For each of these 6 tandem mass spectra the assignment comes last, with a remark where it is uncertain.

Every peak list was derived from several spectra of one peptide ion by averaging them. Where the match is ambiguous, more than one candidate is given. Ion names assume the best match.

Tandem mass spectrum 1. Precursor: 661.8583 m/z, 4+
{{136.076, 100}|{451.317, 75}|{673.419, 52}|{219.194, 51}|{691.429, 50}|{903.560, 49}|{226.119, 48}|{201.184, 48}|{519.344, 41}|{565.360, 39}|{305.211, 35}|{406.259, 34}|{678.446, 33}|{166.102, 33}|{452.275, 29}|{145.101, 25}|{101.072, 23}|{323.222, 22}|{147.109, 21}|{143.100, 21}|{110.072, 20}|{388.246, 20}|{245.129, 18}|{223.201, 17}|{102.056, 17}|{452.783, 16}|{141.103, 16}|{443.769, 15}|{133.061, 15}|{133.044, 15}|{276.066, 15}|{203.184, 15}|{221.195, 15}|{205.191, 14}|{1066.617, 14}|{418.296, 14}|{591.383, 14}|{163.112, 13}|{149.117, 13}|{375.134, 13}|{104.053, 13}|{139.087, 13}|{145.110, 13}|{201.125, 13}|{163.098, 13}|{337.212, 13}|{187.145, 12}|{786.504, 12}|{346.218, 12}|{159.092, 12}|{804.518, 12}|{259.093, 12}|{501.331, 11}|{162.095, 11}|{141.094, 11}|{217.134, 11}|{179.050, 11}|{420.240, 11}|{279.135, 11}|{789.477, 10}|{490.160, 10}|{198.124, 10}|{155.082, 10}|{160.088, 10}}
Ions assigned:
101.072	imm(Q)
133.044	imm(C(cam))
136.076	imm(Y)
198.124	internal PQ-CO
226.119	internal PQ
276.066	internal N(deam)C(cam)
305.211	whole tag
375.134	internal N(deam)C(cam)V
406.259	b1
443.769	y5-NH3(2+)
451.317	y1
490.160	internal DN(deam)C(cam)V
501.331	b2-H2O
519.344	b2
565.360	y2
673.419	b4-H2O
678.446	y3
691.429	b4
786.504	b5-H2O
789.477	y4-NH3
804.518	b5
903.560	y5
1066.617	y6
Sequences that fit:
#1 (itraq8)-TLATIGDN(deam)C(cam)VDIYPQLNK(itraq8) (confidence 99%)
Elemental formula: C102[13C]14H190N28[15N]2O37S
Protein's organism: Escherichia coli
Order taken from the database: A3-T4, G6-I12, P14-Q15

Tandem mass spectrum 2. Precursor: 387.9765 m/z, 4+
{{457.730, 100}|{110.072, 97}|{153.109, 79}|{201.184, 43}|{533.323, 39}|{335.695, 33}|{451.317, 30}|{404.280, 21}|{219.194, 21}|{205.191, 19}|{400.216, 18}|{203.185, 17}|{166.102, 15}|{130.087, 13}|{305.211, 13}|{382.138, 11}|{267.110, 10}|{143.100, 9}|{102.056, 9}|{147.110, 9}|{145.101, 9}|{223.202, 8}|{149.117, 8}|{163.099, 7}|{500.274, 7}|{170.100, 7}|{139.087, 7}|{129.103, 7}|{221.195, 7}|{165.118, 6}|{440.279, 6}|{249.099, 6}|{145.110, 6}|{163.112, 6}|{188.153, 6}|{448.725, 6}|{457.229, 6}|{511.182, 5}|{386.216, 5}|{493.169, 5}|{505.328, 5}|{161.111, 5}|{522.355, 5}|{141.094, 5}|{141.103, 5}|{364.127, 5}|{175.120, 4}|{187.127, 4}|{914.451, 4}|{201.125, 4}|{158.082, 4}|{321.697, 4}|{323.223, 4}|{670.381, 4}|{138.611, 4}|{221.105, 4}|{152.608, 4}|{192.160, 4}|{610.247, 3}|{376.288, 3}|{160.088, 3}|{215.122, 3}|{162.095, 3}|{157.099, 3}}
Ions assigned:
102.056	imm(E)
110.072	imm(H)
249.099	internal EH-H2O
267.110	internal EH
305.211	whole tag
335.695	b3(2+)
364.127	internal HED-H2O
376.288	a1
382.138	internal HED
400.216	b4(2+)
404.280	b1
448.725	b5-H2O(2+)
451.317	y1
457.730	b5(2+)
500.274	y6-NH3(2+)
505.328	a2
511.182	internal EHED
522.355	y2
533.323	b2
670.381	b3
914.451	b5
Sequences that fit:
#1 (itraq8)-VEHEDIAK(itraq8) (confidence 99%)
Elemental formula: C54[13C]14H113N17[15N]2O21
Protein's organism: Escherichia coli
Order taken from the database: none

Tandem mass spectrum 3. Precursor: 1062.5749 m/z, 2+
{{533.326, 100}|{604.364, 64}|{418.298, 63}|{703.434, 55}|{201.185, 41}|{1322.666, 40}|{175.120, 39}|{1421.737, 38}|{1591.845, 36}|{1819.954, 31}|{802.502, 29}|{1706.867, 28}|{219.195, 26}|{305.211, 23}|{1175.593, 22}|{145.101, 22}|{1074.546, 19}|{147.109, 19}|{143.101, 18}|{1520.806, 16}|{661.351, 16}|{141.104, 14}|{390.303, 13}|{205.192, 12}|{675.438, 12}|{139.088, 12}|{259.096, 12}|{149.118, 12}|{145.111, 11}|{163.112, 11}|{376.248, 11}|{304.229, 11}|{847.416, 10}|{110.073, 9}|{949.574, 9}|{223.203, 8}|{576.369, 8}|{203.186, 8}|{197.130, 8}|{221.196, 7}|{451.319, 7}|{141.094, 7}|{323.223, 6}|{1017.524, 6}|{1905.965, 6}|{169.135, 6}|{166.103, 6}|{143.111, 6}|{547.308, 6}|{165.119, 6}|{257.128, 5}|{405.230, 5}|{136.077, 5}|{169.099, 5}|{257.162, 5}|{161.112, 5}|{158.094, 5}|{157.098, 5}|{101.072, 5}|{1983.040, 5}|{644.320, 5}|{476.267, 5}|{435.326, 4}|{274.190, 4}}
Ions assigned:
158.094	y1-NH3
175.120	y1
257.128	internal NAA
257.162	y2-NH3
274.190	y2
305.211	whole tag
390.303	a1
405.230	y3
418.298	b1
476.267	y4
533.326	b2
547.308	y5
576.369	a3
604.364	b3
644.320	y6-NH3
661.351	y6
675.438	a4
703.434	b4
802.502	b5
847.416	y8
949.574	b6
1017.524	y10
1074.546	y11
1175.593	y12
1322.666	y13
1421.737	y14
1520.806	y15
1591.845	y16
1706.867	y17
Sequences that fit:
#1 (itraq8)-LDAVVFTGGIGENAAMVR (confidence 99%)
Elemental formula: C86[13C]7H154N25[15N]O28S
Protein's organism: Escherichia coli
Order taken from the database: G9-I10, G11-E12

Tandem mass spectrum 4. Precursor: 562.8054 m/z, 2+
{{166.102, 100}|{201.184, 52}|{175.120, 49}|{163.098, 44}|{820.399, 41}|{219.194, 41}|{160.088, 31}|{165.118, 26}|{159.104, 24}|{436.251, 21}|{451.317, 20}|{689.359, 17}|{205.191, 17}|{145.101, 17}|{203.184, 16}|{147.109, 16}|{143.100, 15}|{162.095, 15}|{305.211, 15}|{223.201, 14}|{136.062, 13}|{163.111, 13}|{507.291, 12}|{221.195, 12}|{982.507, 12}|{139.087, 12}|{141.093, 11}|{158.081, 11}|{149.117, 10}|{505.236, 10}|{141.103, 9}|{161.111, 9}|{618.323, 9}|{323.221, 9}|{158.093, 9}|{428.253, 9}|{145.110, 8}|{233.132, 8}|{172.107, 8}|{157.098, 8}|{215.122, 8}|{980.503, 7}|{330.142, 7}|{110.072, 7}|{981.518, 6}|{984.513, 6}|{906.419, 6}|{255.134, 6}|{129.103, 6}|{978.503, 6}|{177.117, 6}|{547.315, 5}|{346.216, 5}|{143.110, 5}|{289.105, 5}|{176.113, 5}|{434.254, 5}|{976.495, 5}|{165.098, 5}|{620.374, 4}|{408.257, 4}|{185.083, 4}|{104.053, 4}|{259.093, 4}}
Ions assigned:
104.053	imm(M)
158.093	y1-NH3
175.120	y1
305.211	whole tag
330.142	y3-NH3
408.257	a1
436.251	b1
505.236	y5
507.291	b2
618.323	y6
620.374	b3
689.359	y7
Sequences that fit:
#1 (itraq8)-MALGTGDR (confidence 99%)
Elemental formula: C39[13C]7H81N14[15N]O15S
Protein's organism: Escherichia coli
Order taken from the database: G4-D7

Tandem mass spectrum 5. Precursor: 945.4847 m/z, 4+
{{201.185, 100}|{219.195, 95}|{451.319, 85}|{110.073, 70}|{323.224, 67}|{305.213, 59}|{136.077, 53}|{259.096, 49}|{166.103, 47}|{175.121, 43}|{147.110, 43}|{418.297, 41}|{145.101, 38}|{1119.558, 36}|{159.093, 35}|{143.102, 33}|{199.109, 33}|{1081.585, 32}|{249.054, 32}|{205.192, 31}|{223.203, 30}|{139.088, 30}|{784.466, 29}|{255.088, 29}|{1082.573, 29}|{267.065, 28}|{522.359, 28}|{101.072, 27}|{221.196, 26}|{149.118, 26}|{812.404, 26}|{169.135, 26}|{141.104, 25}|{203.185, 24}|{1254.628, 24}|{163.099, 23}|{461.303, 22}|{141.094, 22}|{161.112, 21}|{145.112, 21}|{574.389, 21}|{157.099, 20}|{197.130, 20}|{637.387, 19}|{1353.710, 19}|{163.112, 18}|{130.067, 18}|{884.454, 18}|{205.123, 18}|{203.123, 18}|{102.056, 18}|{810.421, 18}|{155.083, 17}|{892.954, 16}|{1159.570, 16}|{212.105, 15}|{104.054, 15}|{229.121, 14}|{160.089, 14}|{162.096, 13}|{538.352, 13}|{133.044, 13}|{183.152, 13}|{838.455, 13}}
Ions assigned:
102.056	imm(E)
104.054	imm(M)
110.073	imm(H)
136.077	imm(Y)
305.213	whole tag
418.297	b1
451.319	y1
538.352	y2
810.421	b12-H2O(2+)
892.954	b13(2+)
Sequences that fit:
#1 (itraq8)-LIDYGFHAPTMSFPVAGTLM(ox)VEPTESESK(itraq8) (confidence 50%)
#2 (itraq8)-LIDYGFHAPTM(ox)SFPVAGTLMVEPTESESK(itraq8) (confidence 10%)
Localization is not certain.

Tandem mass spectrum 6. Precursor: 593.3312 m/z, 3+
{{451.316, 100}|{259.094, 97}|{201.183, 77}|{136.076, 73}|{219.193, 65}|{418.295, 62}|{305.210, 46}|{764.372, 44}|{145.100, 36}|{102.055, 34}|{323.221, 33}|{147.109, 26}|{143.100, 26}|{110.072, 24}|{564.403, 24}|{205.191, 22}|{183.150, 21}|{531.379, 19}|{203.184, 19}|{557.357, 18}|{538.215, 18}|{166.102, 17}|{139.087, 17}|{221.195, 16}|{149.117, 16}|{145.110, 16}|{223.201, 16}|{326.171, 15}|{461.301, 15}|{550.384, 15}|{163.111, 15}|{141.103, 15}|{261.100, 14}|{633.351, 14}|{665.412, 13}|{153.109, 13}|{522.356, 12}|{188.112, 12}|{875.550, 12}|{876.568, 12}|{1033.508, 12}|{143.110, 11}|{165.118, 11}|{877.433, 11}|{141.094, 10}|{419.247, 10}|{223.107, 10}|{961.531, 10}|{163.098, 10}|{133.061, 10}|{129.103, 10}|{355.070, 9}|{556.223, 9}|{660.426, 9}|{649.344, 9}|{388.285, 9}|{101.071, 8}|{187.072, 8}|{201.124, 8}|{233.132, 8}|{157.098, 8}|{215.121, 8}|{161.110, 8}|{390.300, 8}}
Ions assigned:
102.055	imm(E)
136.076	imm(Y)
305.210	whole tag
419.247	b1
451.316	y1
564.403	y2
649.344	b3
764.372	b4
1033.508	b7-H2O
Sequences that fit:
#1 (itraq8)-NTEDLSSYLK(itraq8) (confidence 99%)
Elemental formula: C64[13C]14H128N18[15N]2O26
Protein's organism: Escherichia coli
Order taken from the database: T2-E3, L5-Y8

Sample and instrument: This sample is of Escherichia coli origin. The technique used to fragment the peptides was HCD.